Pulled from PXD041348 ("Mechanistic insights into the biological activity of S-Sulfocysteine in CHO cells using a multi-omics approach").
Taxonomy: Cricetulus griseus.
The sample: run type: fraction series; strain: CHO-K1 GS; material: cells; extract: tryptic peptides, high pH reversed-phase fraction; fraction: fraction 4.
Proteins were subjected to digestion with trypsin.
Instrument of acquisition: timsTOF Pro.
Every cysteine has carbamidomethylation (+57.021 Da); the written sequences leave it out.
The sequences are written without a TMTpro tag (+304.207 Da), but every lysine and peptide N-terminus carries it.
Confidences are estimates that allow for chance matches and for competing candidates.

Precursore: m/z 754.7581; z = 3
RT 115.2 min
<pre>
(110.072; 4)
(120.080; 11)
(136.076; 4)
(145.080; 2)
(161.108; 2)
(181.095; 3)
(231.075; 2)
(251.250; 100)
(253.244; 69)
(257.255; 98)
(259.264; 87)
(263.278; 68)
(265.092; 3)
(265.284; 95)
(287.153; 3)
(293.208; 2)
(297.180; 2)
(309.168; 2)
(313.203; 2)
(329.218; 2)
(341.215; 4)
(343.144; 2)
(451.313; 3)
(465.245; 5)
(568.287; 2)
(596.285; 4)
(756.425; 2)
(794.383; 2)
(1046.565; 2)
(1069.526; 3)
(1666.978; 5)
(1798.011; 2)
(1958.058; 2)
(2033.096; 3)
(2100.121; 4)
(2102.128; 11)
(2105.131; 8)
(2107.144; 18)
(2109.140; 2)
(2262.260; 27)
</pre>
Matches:
1. CMPTFQFYKK | highly likely
Elemental formula: C87[13C]21H167N17[15N]6O24S2
Calculated mass: 2261.2522 Da
Error: +0.1 ppm
Matched intensity: 10%
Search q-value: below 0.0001
From protein: Thioredoxin (Txn, A0A8C2LND3)
Location: 73-82
Species: Cricetulus griseus
Precursor neutral mass: 2261.252 Da
Peak annotations: imm F 120.080, imm Y 136.076, y1 451.313, b1 465.245, a2 568.287, b2 596.285, b4 794.383, y8 1666.978, y9 1798.011, prec 2262.260